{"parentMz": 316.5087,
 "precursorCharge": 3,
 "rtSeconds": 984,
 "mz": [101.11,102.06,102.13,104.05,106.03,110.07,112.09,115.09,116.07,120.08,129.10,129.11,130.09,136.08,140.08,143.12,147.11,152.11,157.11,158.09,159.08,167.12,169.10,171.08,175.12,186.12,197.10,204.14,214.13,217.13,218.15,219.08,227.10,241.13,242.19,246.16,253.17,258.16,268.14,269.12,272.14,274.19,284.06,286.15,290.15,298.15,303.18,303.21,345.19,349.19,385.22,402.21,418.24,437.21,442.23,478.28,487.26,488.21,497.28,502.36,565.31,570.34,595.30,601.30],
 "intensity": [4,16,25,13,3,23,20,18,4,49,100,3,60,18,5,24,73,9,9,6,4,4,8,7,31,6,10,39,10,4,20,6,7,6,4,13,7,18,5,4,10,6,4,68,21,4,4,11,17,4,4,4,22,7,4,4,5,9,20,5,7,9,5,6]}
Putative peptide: REPFDRK
Confidence in the match: firm, 98%
Elemental formula: C41H66N14O12
Precursor mass error: +6.1 ppm
Explained intensity: 49%
Bonds covered: 5 of 6
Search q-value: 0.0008
Observed mass: 946.504 Da
Peak assignments: immonium K at 101.11, immonium E at 102.06, immonium R-NH3 at 112.09, immonium F at 120.08, y1-H2O at 129.10, a1 at 129.11, y1-NH3 at 130.09, y1 at 147.11, y2^2 at 152.11, a2 at 258.16, b2-H2O at 268.14, b2-NH3 at 269.12, b2 at 286.15, y2 at 303.21, y3 at 418.24, y4 at 565.31

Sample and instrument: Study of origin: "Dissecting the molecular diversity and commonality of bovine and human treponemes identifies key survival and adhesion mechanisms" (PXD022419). The protein sample was treated with trypsin for digestion. Note that the instrument was Q Exactive.